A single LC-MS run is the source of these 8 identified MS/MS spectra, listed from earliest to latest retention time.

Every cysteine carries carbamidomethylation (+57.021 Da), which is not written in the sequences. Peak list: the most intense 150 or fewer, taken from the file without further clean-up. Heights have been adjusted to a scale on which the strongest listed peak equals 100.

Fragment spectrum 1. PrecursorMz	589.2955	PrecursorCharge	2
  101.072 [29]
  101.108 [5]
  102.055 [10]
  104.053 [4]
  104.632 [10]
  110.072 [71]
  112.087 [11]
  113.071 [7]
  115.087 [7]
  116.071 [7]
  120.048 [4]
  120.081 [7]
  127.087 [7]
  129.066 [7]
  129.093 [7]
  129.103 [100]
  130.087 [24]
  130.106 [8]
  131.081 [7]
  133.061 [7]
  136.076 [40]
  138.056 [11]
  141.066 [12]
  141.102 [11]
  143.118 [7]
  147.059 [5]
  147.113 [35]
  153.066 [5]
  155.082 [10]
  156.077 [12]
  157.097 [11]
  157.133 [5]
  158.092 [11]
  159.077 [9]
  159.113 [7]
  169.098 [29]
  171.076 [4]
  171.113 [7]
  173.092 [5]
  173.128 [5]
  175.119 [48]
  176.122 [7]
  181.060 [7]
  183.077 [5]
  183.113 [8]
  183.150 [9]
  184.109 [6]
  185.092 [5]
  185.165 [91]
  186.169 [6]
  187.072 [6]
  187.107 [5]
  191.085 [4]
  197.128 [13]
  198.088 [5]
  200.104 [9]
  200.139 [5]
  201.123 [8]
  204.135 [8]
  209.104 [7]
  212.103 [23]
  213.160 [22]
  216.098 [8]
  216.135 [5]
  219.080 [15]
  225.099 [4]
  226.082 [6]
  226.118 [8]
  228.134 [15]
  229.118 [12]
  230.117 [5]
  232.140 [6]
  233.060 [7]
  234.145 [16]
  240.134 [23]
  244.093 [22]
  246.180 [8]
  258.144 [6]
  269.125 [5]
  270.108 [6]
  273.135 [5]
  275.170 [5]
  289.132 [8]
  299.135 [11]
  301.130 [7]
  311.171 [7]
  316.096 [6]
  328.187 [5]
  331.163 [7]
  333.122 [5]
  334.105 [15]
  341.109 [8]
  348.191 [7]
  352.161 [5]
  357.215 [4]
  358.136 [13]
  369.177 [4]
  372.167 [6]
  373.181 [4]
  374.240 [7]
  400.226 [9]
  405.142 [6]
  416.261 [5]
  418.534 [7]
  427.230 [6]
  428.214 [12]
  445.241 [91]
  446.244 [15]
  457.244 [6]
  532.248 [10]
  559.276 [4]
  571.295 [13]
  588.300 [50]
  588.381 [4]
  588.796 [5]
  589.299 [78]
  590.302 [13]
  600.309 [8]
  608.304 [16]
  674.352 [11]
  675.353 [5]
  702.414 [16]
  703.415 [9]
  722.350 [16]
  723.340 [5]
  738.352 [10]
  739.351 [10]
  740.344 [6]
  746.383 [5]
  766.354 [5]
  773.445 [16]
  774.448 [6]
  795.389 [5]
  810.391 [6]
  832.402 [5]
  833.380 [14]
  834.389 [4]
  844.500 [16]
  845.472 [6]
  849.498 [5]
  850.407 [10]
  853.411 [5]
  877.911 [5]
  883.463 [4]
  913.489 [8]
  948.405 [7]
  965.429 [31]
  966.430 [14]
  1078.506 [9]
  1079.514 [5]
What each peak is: 147.113 y1 +K, 234.145 y2 +S, 348.191 y3 +N, 445.241 y4 +P, 608.304 y5 +Y, 722.350 y6 +N, 850.407 y7 +Q, 965.429 y8 +D, 213.160 b2 +VL, 328.187 b3 +D, 129.103 y1-H2O, 130.087 y1-NH3, 216.135 y2-H2O, 331.163 y3-NH3, 427.230 y4-H2O, 428.214 y4-NH3, 832.402 y7-H2O, 833.380 y7-NH3, 948.405 y8-NH3, 185.165 a2, 589.299 parent++, 299.135 internal-PNS, 358.136 internal-DQN, 101.072 imm(Q), 101.108 imm(K), 136.076 imm(Y), 130.106 y1-H2O isotope, 186.169 a2 isotope, 446.244 y4 isotope, 834.389 y7-NH3 isotope, 966.430 y8 isotope
Match: VLDQNYPNSK, probability 99%
PTMs: none
Mass error: -0.9 ppm
Protein: Outer membrane protein assembly factor BamD (bamD, A0ABR4REN8)
Observed mass: 1176.576 Da

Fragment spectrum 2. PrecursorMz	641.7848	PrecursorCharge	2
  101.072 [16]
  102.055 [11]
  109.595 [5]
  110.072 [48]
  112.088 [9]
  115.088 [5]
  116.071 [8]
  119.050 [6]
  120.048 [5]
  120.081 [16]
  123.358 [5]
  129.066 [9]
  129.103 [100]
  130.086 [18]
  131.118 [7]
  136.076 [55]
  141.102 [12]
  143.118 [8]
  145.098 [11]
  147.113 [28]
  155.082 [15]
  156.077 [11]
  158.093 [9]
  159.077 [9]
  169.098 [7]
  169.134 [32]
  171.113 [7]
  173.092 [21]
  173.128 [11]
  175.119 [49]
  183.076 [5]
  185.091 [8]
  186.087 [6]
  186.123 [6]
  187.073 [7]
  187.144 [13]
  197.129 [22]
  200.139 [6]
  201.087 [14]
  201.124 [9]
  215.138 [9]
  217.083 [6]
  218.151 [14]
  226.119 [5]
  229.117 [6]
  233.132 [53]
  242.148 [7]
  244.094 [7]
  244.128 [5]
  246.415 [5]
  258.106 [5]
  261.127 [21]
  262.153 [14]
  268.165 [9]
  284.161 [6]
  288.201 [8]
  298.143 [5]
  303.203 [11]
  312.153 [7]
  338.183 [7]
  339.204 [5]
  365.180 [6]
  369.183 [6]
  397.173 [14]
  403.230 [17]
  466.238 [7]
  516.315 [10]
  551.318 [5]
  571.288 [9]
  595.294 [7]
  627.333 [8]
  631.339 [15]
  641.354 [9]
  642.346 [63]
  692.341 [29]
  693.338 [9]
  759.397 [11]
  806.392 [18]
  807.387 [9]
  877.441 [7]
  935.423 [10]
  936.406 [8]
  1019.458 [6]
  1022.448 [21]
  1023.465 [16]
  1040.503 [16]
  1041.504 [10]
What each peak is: 175.119 y1 +R, 338.183 y2 +Y, 466.238 y3 +Q, 595.294 y4 +E, 692.341 y5 +P, 806.392 y6 +N, 935.423 y7 +E, 1022.448 y8 +S, 261.127 b2 +M[Oxidation]L, 158.093 y1-NH3, 197.129 b2-CH4SO, 284.161 b3-CH4SO, 120.048 a1, 233.132 a2, 101.072 imm(Q), 102.055 imm(E), 112.088 imm(R-NH3), 136.076 imm(Y)
Match: M[Oxidation]LSENPEQYR, probability 90%
PTMs: oxidation on M1
Mass error: -8.5 ppm
Protein: Hydantoinase B/oxoprolinase (L490_2794, A0ABR4RJK1)
Observed mass: 1281.555 Da

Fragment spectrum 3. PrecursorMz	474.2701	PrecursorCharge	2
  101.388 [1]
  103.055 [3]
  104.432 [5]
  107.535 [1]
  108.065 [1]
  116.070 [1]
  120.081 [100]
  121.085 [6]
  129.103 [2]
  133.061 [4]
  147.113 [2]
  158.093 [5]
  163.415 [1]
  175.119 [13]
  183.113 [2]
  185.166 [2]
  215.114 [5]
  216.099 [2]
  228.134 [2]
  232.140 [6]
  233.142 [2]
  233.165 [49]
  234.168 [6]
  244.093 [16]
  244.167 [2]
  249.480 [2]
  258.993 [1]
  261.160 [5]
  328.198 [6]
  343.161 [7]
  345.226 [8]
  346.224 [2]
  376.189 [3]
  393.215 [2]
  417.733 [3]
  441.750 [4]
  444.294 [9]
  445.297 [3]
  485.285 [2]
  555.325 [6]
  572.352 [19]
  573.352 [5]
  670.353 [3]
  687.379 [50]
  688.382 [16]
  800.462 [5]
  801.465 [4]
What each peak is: 175.119 y1 +R, 232.140 y2 +G, 345.226 y3 +I, 444.294 y4 +V, 572.352 y5 +Q, 687.379 y6 +D, 800.462 y7 +I, 261.160 b2 +FI, 376.189 b3 +D, 158.093 y1-NH3, 215.114 y2-NH3, 328.198 y3-NH3, 555.325 y5-NH3, 670.353 y6-NH3, 233.165 a2, 216.099 internal-DQ-CO, 228.134 internal-QV, 244.093 internal-DQ, 343.161 internal-DQV, 120.081 imm(F), 121.085 imm(F) isotope, 233.142 y2 isotope, 234.168 a2 isotope, 445.297 y4 isotope, 573.352 y5 isotope, 688.382 y6 isotope, 801.465 y7 isotope
Match: FIDQVIGR, probability 99%
PTMs: none
Mass error: +2.1 ppm
Protein: Phosphate acetyl/butyryl transferase (L490_0684, A0ABR4RK67)
Observed mass: 946.526 Da

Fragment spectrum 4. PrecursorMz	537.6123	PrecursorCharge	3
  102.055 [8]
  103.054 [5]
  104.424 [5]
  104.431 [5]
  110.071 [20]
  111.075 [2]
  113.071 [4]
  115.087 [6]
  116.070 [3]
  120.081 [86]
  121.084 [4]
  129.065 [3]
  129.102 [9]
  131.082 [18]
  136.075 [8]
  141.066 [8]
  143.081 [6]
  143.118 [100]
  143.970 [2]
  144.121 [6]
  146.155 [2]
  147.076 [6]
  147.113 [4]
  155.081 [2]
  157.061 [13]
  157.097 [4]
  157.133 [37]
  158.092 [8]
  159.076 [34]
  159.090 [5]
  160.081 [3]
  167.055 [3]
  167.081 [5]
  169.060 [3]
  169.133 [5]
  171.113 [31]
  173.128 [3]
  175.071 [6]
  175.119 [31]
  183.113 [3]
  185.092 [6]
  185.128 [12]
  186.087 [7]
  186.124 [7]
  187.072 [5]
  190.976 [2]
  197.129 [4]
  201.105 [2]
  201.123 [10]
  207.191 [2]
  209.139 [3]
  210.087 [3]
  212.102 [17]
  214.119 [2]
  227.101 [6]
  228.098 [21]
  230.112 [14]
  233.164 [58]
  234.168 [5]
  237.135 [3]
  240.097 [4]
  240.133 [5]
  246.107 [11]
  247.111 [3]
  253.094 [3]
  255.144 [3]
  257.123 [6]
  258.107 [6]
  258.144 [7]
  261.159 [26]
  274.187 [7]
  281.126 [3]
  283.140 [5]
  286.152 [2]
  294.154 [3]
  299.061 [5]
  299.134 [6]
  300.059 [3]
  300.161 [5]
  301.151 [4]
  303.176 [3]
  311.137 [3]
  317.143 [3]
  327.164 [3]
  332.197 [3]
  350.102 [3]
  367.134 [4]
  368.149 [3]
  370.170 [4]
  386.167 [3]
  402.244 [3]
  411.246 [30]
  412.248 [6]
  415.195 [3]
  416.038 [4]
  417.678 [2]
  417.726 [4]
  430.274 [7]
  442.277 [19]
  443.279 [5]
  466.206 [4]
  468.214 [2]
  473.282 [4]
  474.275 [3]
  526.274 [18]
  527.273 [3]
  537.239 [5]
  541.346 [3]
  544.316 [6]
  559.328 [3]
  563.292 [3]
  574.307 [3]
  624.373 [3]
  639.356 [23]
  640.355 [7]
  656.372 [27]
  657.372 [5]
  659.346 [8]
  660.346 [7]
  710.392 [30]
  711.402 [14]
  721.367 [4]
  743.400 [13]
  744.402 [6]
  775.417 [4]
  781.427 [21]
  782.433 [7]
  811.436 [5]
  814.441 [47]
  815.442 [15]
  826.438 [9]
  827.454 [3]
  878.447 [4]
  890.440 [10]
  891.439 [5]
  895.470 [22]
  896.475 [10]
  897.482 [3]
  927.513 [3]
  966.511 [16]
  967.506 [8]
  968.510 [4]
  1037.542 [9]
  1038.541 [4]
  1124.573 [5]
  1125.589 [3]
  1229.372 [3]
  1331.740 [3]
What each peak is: 175.119 y1 +R, 274.187 y2 +V, 411.246 y3 +H, 526.274 y4 +D, 639.356 y5 +I, 710.392 y6 +A, 781.427 y7 +A, 895.470 y8 +N, 966.511 y9 +A, 1037.542 y10 +A, 1124.573 y11 +S, 171.113 b2 +GL, 258.144 b3 +S, 158.092 y1-NH3, 878.447 y8-NH3, 240.133 b3-H2O, 327.164 b4-H2O, 143.118 a2, 212.102 internal-SAA-H2O, 228.098 internal-SSA-H2O, 230.112 internal-SAA, 246.107 internal-SSA, 257.123 internal-AAN, 301.151 internal-AASA, 317.143 internal-SSAA, 110.071 imm(H), 111.075 imm(H) isotope, 144.121 a2 isotope, 247.111 internal-SSA isotope, 412.248 y3 isotope, 527.273 y4 isotope, 640.355 y5 isotope, 782.433 y7 isotope, 896.475 y8 isotope, 897.482 y8 2nd isotope, 967.506 y9 isotope, 968.510 y9 2nd isotope, 1038.541 y10 isotope
Match: GLSSAASAANAAIDHVR, probability 99%
PTMs: none
Mass error: -1.3 ppm
Protein: Malate dehydrogenase (mdh, Q7WD94)
Observed mass: 1609.815 Da

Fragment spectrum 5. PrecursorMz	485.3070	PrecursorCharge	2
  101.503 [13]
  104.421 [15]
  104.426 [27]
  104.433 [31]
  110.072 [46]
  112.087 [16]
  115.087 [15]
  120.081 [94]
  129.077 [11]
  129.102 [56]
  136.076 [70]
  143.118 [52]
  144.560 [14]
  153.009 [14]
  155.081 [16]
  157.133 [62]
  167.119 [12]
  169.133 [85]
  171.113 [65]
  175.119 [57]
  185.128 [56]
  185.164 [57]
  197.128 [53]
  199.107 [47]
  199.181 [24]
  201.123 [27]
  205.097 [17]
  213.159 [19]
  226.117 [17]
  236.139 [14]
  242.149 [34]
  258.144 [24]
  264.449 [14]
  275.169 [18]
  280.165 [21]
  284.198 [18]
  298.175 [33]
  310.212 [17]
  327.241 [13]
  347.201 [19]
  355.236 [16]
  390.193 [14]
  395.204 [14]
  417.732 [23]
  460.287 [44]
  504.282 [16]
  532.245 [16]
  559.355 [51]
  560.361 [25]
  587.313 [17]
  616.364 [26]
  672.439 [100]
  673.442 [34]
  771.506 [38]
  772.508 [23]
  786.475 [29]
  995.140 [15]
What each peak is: 175.119 y1 +R, 347.201 y3 +TA, 460.287 y4 +L, 559.355 y5 +V, 672.439 y6 +L, 771.506 y7 +V, 199.107 b2 +TP, 298.175 b3 +V, 280.165 b3-H2O, 171.113 a2, 310.212 internal-PVL, 112.087 imm(R-NH3), 560.361 y5 isotope, 673.442 y6 isotope, 772.508 y7 isotope
Match: TPVLVLTAR, probability 99%
PTMs: none
Mass error: -2.5 ppm
Protein: Response regulator receiver domain protein (L490_4840, A0ABR4RH23)
Observed mass: 968.599 Da

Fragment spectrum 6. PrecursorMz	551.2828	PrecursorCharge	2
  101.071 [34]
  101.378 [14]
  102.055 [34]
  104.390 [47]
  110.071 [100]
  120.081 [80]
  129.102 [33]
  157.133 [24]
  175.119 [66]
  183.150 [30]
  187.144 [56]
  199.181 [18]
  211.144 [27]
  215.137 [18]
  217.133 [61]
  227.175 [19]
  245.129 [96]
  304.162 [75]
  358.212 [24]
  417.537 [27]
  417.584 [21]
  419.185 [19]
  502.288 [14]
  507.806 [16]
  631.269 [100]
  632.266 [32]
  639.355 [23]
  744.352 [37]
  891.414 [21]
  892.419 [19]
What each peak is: 175.119 y1 +R, 304.162 y2 +E, 419.185 y3 +D, 631.269 y5 +PD, 744.352 y6 +L, 891.414 y7 +F, 211.144 b2 +LP, 358.212 b3 +F, 183.150 a2, 217.133 internal-PF-CO, 245.129 internal-PF, 102.055 imm(E), 120.081 imm(F), 892.419 y7 isotope
Match: LPFLPDDER, probability 99%
PTMs: none
Mass error: +0.7 ppm
Protein: Dihydrolipoyl dehydrogenase (lpdA_1, A0ABR4REC4)
Observed mass: 1100.551 Da

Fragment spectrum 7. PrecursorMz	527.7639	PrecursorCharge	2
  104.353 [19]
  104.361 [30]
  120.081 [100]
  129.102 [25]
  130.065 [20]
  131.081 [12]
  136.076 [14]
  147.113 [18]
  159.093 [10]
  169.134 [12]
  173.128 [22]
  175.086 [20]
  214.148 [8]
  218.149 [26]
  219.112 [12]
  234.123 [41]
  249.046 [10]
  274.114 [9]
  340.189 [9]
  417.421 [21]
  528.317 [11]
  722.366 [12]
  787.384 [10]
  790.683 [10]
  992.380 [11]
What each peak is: 147.113 y1 +K, 218.149 y2 +A, 722.366 y6, 129.102 y1-H2O, 234.123 a2, 219.112 internal-FA, 120.081 imm(F)
Match: NFAFLEDAK, probability 90%
PTMs: none
Mass error: +0.1 ppm
Protein: N-acetyltransferase YedL (L490_3623, A0ABR4RMM7)
Observed mass: 1053.513 Da

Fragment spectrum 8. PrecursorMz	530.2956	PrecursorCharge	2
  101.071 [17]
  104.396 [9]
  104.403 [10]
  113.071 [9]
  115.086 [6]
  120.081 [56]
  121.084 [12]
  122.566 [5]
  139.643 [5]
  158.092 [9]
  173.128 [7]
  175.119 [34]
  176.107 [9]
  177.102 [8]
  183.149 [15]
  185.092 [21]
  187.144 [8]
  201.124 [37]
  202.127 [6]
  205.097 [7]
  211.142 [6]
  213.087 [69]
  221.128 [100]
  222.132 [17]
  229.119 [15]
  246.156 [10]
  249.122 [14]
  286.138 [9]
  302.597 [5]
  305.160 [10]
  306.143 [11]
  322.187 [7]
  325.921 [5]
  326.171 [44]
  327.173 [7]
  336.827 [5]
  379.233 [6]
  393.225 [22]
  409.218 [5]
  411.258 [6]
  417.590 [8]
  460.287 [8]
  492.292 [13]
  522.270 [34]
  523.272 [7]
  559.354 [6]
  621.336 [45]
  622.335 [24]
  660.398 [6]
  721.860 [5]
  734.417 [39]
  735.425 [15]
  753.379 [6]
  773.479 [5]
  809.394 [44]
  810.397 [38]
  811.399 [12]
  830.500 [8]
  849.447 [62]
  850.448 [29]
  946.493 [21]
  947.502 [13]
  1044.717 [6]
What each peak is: 175.119 y1 +R, 246.156 y2 +A, 393.225 y3 +F, 522.270 y4 +E, 621.336 y5 +V, 734.417 y6 +L, 849.447 y7 +D, 946.493 y8 +P, 211.142 b2 +LP, 326.171 b3 +D, 158.092 y1-NH3, 183.149 a2, 185.092 internal-PD-CO, 201.124 internal-DL-CO, 213.087 internal-PD, 229.119 internal-DL, 120.081 imm(F), 121.084 imm(F) isotope, 202.127 internal-DL-CO isotope, 327.173 b3 isotope, 523.272 y4 isotope, 622.335 y5 isotope, 735.425 y6 isotope, 850.448 y7 isotope, 947.502 y8 isotope
Match: LPDLVEFAR, probability 99%
PTMs: none
Mass error: +0.6 ppm
Protein: 3,4-dihydroxy-2-butanone 4-phosphate synthase (ribB_1, A0ABR4RHN3)
Observed mass: 1058.577 Da

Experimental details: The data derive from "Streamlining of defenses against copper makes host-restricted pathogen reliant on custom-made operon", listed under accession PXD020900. The sample material stems from Bordetella bronchiseptica. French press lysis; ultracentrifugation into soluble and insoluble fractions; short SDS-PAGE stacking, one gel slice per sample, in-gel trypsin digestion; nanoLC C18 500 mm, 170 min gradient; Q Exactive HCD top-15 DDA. Digestion: trypsin. Acquisition was done on Q Exactive.